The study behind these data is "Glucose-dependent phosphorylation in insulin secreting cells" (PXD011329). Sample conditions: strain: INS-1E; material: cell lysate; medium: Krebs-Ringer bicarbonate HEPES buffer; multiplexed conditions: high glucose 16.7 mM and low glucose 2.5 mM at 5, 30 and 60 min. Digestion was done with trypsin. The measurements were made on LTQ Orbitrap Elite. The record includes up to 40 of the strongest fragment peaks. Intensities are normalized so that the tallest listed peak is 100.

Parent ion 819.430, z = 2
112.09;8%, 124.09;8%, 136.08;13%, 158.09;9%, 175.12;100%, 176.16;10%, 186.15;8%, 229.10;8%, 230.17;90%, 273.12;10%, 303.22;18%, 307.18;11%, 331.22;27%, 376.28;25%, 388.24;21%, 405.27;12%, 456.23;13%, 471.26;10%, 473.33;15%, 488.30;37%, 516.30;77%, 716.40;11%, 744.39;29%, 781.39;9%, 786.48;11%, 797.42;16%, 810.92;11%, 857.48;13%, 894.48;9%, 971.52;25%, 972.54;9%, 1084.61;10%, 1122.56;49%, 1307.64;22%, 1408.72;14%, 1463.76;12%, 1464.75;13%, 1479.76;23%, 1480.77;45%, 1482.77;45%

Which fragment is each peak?
112.09 R-NH3 immonium, 136.08 Y immonium, 158.09 y1-NH3, 175.12 y1, 229.10 internal PM, 230.17 tag ion, 273.12 y2-NH3, 303.22 a1, 331.22 b1, 388.24 b2, 456.23 internal PMIN, 488.30 a3, 516.30 b3, 716.40 a5, 744.39 b5, 781.39 y6, 810.92 p-NH3^2, 857.48 b6, 894.48 y7, 971.52 b7, 1084.61 b8, 1122.56 y9, 1307.64 y11, 1463.76 b11

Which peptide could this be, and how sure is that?
[TMT6plex]-TGQPMINLYTDR - very strong

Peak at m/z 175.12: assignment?
The ion observed at m/z 175.12 is y1. It represents the last residue (R), charge 1+.